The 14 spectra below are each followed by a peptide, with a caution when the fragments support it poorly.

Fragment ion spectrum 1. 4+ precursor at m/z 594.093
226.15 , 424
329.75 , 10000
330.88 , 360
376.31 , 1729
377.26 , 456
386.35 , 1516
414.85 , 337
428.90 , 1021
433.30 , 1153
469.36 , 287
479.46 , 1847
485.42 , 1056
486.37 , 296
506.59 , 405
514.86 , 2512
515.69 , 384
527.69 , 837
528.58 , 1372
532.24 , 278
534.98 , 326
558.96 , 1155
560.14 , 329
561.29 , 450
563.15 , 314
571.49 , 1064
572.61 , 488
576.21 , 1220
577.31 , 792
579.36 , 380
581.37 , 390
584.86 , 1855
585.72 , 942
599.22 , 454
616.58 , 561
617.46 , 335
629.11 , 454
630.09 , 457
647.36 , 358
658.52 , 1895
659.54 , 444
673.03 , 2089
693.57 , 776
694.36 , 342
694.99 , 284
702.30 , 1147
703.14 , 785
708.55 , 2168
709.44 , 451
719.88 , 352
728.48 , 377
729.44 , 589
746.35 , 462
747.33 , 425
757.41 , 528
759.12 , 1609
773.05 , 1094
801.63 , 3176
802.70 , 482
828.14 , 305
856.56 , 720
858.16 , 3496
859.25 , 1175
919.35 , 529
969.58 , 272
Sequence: [TMT6plex]-DLLSK[TMT6plex]ESLLSGIPEEQR as its M+1 isotope
How sure: confident
Fragment ions: 329.75 y_5++ or b_4++, 386.35 y_6++, 514.86 y_9++, 561.29 y_4, 571.49 b_3 or y_10++, 658.52 b_4 or y_5, 673.03 b_8++, 773.05 b_10++, 801.63 b_11++, 858.16 y_13++ or b_12++

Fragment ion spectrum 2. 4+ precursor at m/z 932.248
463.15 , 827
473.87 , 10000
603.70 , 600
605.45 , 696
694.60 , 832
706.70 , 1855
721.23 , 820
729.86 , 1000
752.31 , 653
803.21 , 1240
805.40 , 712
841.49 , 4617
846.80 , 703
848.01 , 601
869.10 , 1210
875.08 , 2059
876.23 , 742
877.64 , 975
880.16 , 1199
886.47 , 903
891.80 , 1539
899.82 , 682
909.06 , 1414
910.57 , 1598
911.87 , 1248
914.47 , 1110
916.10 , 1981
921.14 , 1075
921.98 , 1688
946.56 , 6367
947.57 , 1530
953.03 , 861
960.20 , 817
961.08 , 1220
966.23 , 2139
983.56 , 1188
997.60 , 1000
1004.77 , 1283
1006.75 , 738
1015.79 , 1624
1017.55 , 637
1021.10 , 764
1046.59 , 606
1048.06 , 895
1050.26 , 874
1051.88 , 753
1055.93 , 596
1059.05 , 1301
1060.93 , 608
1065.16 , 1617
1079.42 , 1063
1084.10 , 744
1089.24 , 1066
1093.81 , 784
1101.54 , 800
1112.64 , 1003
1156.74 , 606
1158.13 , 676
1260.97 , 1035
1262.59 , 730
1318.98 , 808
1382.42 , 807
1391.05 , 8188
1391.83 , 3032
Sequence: [TMT6plex]-FSGFGSGAGGK[TMT6plex]PLEGLSN[Deamidated]GNNITSAPPFASAK[TMT6plex]
How sure: possible
Also possible: [TMT6plex]-FSGFGSGAGGK[TMT6plex]PLEGLSNGNN[Deamidated]ITSAPPFASAK[TMT6plex] (unlikely); [TMT6plex]-FSGFGSGAGGK[TMT6plex]PLEGLSNGN[Deamidated]NITSAPPFASAK[TMT6plex] (unlikely)
Localization is not certain.
Fragment ions (top candidate): 473.87 y_7++, 605.45 y_4, 706.70 b_11++, 752.31 y_5, 891.80 y_22+++, 946.56 y_7, 947.57 y_7 M+1, 960.20 y_17++, 961.08 b_16++, 997.60 b_9, 1004.77 b_17++, 1017.55 y_8, 1158.13 y_21++, 1318.98 y_11, 1391.05 b_25++

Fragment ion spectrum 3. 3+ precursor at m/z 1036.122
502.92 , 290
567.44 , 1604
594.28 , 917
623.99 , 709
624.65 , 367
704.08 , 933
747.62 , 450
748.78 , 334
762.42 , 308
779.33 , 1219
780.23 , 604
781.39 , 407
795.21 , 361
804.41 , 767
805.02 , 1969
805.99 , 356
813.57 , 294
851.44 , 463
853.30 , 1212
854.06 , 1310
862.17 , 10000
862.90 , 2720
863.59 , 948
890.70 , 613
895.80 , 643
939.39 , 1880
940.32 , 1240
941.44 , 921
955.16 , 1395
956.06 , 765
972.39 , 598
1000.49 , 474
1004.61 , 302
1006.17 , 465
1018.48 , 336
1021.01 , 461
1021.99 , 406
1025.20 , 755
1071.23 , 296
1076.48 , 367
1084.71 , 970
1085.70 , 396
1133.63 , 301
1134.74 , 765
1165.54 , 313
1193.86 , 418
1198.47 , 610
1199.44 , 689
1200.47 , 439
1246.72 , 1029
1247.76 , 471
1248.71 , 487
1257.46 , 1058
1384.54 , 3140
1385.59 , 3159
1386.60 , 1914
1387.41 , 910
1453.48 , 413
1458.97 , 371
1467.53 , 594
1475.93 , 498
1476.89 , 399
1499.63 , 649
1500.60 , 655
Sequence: [TMT6plex]-K[TMT6plex]ENSSEIC[Carbamidomethyl]SNN[Deamidated]GEC[Carbamidomethyl]VC[Carbamidomethyl]GQC[Carbamidomethyl]VC[Carbamidomethyl]R
How sure: confident
Fragment ions: 502.92 b_5++, 567.44 b_6++, 594.28 y_4, 623.99 b_7++, 704.08 b_8++, 779.33 y_6, 780.23 y_6 M+1, 804.41 b_10++, 813.57 b_3-NH3, 862.17 b_11++, 939.39 y_7, 940.32 y_7 M+1, 955.16 b_13++, 1004.61 b_5, 1084.71 b_15++, 1133.63 b_6, 1198.47 y_9, 1246.72 b_7, 1247.76 b_7 M+1, 1257.46 b_18++, 1384.54 y_11, 1385.59 y_11 M+1, 1499.63 y_12, 1500.60 y_12 M+1

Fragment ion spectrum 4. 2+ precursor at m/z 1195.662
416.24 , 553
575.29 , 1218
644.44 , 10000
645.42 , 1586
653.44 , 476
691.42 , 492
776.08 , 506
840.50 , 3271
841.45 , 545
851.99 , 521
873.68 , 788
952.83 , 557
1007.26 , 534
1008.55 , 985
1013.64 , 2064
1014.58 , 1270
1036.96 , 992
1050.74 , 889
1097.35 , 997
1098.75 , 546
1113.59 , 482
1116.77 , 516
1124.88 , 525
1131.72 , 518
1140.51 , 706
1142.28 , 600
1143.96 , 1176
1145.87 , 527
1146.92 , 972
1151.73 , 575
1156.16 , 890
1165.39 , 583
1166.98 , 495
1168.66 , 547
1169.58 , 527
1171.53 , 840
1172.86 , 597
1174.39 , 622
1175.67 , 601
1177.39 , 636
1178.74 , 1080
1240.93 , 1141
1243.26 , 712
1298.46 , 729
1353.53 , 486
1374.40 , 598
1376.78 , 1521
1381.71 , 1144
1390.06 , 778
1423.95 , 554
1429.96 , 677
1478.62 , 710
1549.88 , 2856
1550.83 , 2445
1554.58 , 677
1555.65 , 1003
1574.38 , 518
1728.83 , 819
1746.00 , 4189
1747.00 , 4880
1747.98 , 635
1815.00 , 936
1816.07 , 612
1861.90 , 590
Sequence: [TMT6plex]-SVIDPVPAPVGDSHVDGAAK[TMT6plex] as its M+1 isotope
How sure: probable
Fragment ions: 416.24 b_2, 575.29 y_4, 644.44 b_4, 645.42 b_4 M+1, 691.42 y_12++, 840.50 b_6, 841.45 b_6 M+1, 873.68 y_16++, 1008.55 b_8, 1013.64 y_8, 1014.58 y_8 M+1, 1036.96 y_19++, 1168.66 y_10-NH3, 1376.78 b_12, 1381.71 y_12, 1549.88 y_14, 1550.83 y_14 M+1, 1746.00 y_16, 1747.00 y_16 M+1, 1815.00 b_16, 1816.07 b_16 M+1

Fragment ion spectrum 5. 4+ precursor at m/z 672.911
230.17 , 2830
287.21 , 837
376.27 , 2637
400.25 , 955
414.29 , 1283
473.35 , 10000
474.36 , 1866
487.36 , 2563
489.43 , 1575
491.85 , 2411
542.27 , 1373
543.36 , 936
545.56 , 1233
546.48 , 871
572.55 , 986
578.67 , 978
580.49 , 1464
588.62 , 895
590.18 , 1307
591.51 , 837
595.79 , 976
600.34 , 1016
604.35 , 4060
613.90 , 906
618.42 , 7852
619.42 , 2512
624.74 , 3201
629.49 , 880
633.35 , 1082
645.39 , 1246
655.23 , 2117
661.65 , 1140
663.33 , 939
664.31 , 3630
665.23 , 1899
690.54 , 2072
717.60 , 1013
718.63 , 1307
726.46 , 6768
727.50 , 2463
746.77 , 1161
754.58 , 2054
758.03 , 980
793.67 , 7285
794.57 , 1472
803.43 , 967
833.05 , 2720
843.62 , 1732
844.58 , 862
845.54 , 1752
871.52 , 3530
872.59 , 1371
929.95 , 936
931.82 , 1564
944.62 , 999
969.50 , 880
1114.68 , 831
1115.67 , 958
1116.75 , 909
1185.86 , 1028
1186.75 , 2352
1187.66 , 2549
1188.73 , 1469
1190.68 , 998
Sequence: [TMT6plex]-MSLENDK[TMT6plex]ILQIITELIK[TMT6plex]
How sure: possible
Also possible: [TMT6plex]-AIQLLSQVLLHC[Carbamidomethyl]HTLLLEK[TMT6plex] as its M+1 isotope (unlikely)
More than one sequence is compatible with the scan.
Fragment ions (top candidate): 376.27 y_1, 473.35 y_6++, 489.43 y_2, 690.54 b_4, 1186.75 y_8

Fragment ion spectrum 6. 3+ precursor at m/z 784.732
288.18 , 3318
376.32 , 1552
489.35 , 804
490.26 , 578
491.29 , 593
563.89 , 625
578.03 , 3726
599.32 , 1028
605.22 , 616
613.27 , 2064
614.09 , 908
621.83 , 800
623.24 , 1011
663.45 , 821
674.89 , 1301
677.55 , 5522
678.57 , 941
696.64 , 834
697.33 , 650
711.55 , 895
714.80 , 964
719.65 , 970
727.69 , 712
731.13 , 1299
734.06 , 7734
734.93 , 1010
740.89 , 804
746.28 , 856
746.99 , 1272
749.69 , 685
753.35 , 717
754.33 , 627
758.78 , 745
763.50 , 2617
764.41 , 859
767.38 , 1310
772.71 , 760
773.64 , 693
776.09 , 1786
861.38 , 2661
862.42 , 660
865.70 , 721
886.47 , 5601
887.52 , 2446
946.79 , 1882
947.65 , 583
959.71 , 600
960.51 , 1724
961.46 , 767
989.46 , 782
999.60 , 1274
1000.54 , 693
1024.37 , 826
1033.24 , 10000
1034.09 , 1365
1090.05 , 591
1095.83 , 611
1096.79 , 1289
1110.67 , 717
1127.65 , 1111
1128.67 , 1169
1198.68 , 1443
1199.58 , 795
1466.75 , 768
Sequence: [TMT6plex]-MEGGGAEVH[Carbamidomethyl]AQLPSLEGDLR
How sure: possible
Fragment ions: 288.18 y_2, 578.03 b_9++, 613.27 b_10++, 621.83 y_18+++, 677.55 b_11++, 734.06 b_12++, 746.28 y_13++, 861.38 b_7, 862.42 b_7 M+1, 886.47 y_8, 887.52 y_8 M+1, 960.51 b_8, 961.46 b_8 M+1, 999.60 y_9, 1000.54 y_9 M+1, 1033.24 b_18++, 1110.67 y_10-NH3, 1127.65 y_10, 1198.68 y_11, 1199.58 y_11 M+1, 1466.75 b_12

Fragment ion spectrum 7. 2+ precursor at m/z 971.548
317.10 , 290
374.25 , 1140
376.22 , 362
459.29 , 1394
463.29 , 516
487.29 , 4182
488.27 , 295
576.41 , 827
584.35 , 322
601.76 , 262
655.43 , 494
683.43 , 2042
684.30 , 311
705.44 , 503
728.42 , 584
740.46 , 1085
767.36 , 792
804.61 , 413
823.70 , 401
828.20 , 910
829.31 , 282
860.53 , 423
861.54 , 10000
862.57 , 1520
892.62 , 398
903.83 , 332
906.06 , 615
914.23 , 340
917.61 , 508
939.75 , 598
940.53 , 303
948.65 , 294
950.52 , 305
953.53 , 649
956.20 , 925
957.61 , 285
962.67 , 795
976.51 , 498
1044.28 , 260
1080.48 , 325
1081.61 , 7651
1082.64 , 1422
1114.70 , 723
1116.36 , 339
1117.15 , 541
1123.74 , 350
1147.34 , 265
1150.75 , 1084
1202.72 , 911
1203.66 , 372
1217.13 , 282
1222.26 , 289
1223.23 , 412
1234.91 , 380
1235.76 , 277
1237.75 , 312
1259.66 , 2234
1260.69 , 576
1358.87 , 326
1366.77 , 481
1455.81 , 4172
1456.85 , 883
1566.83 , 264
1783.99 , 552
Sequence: [TMT6plex]-SGLPVGPEN[Deamidated]GVELSK[TMT6plex]
How sure: confident
Fragment ions: 317.10 b_1, 374.25 b_2, 376.22 y_1, 459.29 a_3, 463.29 y_2, 487.29 b_3, 488.27 b_3 M+1, 576.41 y_3, 584.35 b_4, 601.76 y_9++, 655.43 a_5, 683.43 b_5, 684.30 b_5 M+1, 705.44 y_4, 728.42 y_12++, 740.46 b_6, 804.61 y_5, 861.54 y_6, 862.57 y_6 M+1, 948.65 b_8-H2O, 962.67 p-H2O++, 976.51 y_7, 1081.61 b_9, 1082.64 b_9 M+1, 1202.72 y_9, 1203.66 y_9 M+1, 1237.75 b_11, 1259.66 y_10, 1260.69 y_10 M+1, 1358.87 y_11, 1366.77 b_12, 1455.81 y_12, 1456.85 y_12 M+1, 1566.83 b_14

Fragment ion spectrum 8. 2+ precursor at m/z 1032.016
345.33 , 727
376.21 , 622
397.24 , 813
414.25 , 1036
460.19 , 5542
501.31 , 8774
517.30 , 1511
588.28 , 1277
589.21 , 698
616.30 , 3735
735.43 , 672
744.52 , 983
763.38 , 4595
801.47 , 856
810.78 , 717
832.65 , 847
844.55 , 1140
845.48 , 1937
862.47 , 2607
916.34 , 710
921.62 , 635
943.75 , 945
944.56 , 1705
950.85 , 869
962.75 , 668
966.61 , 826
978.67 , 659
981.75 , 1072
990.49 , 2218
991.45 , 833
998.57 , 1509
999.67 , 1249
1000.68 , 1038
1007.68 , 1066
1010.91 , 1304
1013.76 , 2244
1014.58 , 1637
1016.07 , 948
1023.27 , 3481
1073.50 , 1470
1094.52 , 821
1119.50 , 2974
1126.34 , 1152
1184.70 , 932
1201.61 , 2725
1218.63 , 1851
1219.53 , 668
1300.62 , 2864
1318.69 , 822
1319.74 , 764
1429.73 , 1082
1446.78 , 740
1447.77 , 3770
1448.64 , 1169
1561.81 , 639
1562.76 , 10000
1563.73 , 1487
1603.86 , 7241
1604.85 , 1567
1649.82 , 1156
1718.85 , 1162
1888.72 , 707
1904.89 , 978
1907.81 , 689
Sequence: [TMT6plex]-DDGVFVQEVTQN[Deamidated]SPAAR
How sure: possible
Also possible: [TMT6plex]-DDGVFVQEVTQ[Deamidated]NSPAAR (possible)
Localization is not certain.
Fragment ions (top candidate): 345.33 b_1, 397.24 y_4-NH3, 414.25 y_4, 460.19 b_2, 501.31 y_5, 517.30 b_3, 588.28 a_4, 616.30 y_6 or b_4, 735.43 a_5, 744.52 y_7, 763.38 b_5, 844.55 b_6-H2O, 845.48 y_8, 862.47 b_6, 944.56 y_9, 990.49 b_7, 991.45 b_7 M+1, 1023.27 p-H2O++, 1073.50 y_10, 1119.50 b_8, 1201.61 y_11, 1218.63 b_9, 1219.53 b_9 M+1, 1300.62 y_12, 1429.73 b_11-H2O or y_13-H2O, 1447.77 y_13, 1448.64 y_13 M+1, 1562.76 b_12, 1563.73 b_12 M+1, 1603.86 y_15, 1604.85 y_15 M+1, 1649.82 b_13, 1718.85 y_16

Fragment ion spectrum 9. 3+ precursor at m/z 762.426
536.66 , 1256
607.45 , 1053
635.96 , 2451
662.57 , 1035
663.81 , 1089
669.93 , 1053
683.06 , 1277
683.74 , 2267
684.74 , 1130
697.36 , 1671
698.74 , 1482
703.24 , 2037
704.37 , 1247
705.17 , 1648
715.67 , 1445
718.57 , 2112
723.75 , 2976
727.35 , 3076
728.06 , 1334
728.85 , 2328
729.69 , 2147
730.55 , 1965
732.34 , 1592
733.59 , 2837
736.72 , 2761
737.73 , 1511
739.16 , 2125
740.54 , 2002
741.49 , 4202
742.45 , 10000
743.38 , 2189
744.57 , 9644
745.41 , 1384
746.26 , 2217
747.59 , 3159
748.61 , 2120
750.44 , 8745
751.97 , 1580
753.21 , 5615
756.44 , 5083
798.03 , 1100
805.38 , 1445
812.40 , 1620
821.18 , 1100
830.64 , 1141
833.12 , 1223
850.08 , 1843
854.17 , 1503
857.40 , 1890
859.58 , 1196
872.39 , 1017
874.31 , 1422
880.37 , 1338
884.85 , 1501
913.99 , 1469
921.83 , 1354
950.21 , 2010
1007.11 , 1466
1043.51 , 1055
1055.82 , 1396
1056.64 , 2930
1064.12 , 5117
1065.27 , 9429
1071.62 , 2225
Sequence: [TMT6plex]-RFELYFQGPSSNK[TMT6plex]PR as its M+1 isotope
How sure: confident
Fragment ions: 536.66 y_8++, 607.45 b_7++, 635.96 b_8++, 728.06 b_10++, 756.44 p-H2O+++, 830.64 y_5, 950.21 y_14++, 1007.11 b_13++, 1055.82 b_14++, 1071.62 y_8

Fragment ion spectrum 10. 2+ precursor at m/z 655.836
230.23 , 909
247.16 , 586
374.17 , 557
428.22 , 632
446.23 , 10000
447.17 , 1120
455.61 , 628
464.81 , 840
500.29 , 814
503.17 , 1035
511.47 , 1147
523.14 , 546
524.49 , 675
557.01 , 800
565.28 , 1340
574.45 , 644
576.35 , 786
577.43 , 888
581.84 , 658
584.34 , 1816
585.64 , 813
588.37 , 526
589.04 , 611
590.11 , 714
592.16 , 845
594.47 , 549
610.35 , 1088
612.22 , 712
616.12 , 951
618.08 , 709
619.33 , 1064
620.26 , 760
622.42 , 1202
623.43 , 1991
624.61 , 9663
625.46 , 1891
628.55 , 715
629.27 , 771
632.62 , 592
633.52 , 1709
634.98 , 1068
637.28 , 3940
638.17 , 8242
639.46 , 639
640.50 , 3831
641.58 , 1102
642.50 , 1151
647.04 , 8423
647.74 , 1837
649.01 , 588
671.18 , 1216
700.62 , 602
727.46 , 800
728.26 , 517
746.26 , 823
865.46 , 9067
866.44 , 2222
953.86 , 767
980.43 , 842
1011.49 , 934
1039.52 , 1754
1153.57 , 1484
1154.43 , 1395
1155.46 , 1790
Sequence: [TMT6plex]-TN[Deamidated]GHSPSQPR
How sure: confident
Fragment ions: 428.22 b_2-H2O, 446.23 b_2, 447.17 b_2 M+1, 503.17 b_3, 584.34 y_5, 622.42 b_4-H2O, 623.43 b_4-NH3, 640.50 b_4, 641.58 b_4 M+1, 647.04 p-H2O++, 727.46 b_5, 865.46 y_8, 866.44 y_8 M+1, 980.43 y_9, 1011.49 a_8, 1039.52 b_8

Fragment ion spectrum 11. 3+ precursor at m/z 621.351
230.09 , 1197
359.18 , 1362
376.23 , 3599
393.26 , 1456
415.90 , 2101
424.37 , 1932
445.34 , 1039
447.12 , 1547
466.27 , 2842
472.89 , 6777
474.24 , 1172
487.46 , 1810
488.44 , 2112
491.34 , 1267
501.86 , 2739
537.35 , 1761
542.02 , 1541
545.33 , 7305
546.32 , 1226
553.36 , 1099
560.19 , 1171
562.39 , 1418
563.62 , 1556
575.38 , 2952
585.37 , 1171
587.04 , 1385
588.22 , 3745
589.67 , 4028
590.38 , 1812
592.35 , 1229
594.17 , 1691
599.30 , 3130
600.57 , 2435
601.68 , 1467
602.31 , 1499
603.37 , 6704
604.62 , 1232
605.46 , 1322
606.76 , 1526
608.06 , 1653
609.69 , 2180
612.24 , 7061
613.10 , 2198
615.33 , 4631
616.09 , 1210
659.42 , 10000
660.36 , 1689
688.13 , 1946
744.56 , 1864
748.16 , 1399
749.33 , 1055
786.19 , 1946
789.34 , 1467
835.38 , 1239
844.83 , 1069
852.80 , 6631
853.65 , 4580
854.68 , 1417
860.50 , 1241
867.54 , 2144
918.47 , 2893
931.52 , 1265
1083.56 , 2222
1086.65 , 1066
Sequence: [TMT6plex]-K[TMT6plex]ENTAAEN[Deamidated]GLTVR
How sure: confident
Fragment ions: 415.90 b_3++, 466.27 y_9++ or b_4++, 488.44 y_4, 501.86 b_5++, 537.35 b_6++, 545.33 y_5, 546.32 y_5 M+1, 615.33 p-H2O+++, 659.42 b_8++, 688.13 b_9++, 744.56 b_10++, 789.34 y_7, 844.83 b_12++, 860.50 y_8, 931.52 y_9 or b_4

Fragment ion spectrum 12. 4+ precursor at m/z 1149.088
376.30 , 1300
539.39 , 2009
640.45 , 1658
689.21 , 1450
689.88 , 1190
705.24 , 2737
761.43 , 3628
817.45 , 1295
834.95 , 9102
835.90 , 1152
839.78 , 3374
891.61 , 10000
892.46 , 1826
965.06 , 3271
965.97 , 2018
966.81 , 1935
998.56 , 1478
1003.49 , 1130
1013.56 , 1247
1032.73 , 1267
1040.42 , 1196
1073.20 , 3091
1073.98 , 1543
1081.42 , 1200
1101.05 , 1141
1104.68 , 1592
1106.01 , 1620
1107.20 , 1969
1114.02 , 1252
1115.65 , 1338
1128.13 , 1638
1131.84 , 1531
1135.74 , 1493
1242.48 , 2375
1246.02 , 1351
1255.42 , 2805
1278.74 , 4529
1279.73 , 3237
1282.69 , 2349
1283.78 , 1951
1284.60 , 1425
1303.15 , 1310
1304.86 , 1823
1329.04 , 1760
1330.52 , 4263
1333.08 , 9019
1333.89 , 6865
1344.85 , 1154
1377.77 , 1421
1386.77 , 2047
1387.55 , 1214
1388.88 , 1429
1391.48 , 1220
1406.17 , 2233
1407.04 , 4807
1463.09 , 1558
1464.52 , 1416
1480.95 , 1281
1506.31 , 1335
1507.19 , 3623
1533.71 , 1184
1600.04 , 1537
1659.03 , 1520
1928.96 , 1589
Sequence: [TMT6plex]-EC[Carbamidomethyl]VAQGC[Carbamidomethyl]C[Carbamidomethyl]VDLFLFPNQYVDVATLSVVPQLTGGSVYK[TMT6plex] as its M+1 isotope
How sure: probable
Fragment ions: 376.30 y_1, 539.39 y_2, 761.43 b_11++, 817.45 b_5, 834.95 b_12++, 839.78 y_6, 891.61 b_13++, 965.06 b_14++, 1278.74 y_10, 1279.73 y_10 M+1, 1333.08 y_23++, 1377.77 y_11, 1406.17 y_24++, 1463.09 y_25++, 1506.31 b_24-H2O++, 1659.03 y_14-H2O, 1928.96 b_14

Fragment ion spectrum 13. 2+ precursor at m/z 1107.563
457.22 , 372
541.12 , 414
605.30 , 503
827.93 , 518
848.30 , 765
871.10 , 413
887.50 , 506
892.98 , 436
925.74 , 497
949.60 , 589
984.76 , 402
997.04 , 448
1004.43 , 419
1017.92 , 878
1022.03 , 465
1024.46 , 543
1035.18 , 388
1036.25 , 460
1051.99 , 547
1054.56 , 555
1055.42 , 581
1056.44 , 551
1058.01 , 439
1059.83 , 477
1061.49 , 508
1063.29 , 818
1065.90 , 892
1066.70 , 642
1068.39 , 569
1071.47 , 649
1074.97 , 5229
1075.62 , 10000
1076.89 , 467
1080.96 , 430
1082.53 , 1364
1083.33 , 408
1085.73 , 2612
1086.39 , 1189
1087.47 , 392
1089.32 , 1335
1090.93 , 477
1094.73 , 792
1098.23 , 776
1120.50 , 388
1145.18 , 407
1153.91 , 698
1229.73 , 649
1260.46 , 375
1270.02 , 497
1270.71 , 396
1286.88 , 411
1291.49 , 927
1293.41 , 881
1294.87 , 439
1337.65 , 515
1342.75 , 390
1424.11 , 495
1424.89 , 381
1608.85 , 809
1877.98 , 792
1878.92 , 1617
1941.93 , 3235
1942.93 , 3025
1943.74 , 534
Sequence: no peptide assigned

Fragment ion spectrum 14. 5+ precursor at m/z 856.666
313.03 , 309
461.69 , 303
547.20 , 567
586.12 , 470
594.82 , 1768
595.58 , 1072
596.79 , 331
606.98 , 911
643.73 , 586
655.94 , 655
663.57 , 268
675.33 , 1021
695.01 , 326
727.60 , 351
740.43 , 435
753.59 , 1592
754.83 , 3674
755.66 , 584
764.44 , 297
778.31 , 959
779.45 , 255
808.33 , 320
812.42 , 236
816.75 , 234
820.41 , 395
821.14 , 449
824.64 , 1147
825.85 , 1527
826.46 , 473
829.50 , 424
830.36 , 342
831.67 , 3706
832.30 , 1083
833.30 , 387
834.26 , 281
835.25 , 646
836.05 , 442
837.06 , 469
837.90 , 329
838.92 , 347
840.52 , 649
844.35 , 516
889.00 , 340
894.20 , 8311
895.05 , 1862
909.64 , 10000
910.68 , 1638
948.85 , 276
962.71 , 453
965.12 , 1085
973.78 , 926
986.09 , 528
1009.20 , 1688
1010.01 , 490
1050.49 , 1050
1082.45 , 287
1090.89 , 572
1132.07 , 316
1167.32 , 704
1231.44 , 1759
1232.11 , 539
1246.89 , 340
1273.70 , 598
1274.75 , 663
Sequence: [TMT6plex]-RYEPIQATPPPPPLPSQYAQPSQPVTSASLHIHSK[TMT6plex] as its M+1 isotope
How sure: likely
Also possible: [TMT6plex]-RYEPIQATPPPPPLPSQ[Deamidated]YAQPSQPVTSASLHIHSK[TMT6plex] (unlikely); [TMT6plex]-RYEPIQATPPPPPLPSQYAQ[Deamidated]PSQPVTSASLHIHSK[TMT6plex] (unlikely)
Fragment ions (top candidate): 594.82 b_8++, 740.43 b_11++, 753.59 y_12++, 831.67 y_21+++, 894.20 b_14++, 909.64 y_15++, 973.78 y_16++, 986.09 b_16++, 1009.20 y_17++, 1050.49 y_7 or b_17++, 1167.32 b_19++, 1231.44 b_20++, 1246.89 y_21++

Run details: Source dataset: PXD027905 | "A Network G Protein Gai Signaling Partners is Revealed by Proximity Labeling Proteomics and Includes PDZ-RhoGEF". Biological source: Homo sapiens. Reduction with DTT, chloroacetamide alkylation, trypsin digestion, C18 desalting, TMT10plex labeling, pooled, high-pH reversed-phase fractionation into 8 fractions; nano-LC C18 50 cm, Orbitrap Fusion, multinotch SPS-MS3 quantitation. Cleaved with trypsin. The fragmentation method was CID, and the measurements were made on Orbitrap Fusion. Fragment m/z values are accurate only to about 0.5.